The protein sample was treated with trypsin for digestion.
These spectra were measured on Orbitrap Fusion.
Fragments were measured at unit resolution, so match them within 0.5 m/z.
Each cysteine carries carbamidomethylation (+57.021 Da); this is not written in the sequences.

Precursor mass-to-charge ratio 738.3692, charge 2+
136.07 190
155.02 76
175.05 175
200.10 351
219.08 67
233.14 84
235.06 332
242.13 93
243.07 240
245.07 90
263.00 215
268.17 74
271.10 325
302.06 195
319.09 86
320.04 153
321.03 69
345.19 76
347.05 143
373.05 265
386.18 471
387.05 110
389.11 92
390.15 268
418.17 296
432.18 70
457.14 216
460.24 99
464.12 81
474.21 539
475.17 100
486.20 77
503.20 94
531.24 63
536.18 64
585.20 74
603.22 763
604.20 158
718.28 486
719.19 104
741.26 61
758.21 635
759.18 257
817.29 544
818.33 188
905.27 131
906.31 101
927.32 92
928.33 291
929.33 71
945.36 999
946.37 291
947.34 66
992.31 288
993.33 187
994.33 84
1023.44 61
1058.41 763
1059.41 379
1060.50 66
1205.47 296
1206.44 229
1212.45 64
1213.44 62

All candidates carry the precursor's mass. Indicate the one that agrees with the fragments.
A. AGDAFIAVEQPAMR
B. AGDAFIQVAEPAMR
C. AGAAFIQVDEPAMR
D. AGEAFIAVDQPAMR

C (AGAAFIQVDEPAMR). b and y ions with a match: 2 for A, 4 for B, 13 for C and 3 for D.

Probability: 99%
Peak labels: 175.05 is y1; 200.10 is b3; 243.07 is a4; 271.10 is b4; 390.15 is a5; 418.17 is b5; 457.14 is y4-NH3; 464.12 is y8-H2O++; 474.21 is y4; 475.17 is y4 iso1; 503.20 is a6; 531.24 is b6; 585.20 is y5-H2O; 603.22 is y5; 604.20 is y5 iso1; 718.28 is y6; 719.19 is y6 iso1; 741.26 is b8-NH3; 758.21 is b8; 759.18 is b8 iso1; 817.29 is y7; 818.33 is y7 iso1; 927.32 is y8-H2O; 928.33 is y8-NH3; 929.33 is y8-NH3 iso1; 945.36 is y8; 946.37 is y8 iso1; 1058.41 is y9; 1059.41 is y9 iso1; 1205.47 is y10; 1206.44 is y10 iso1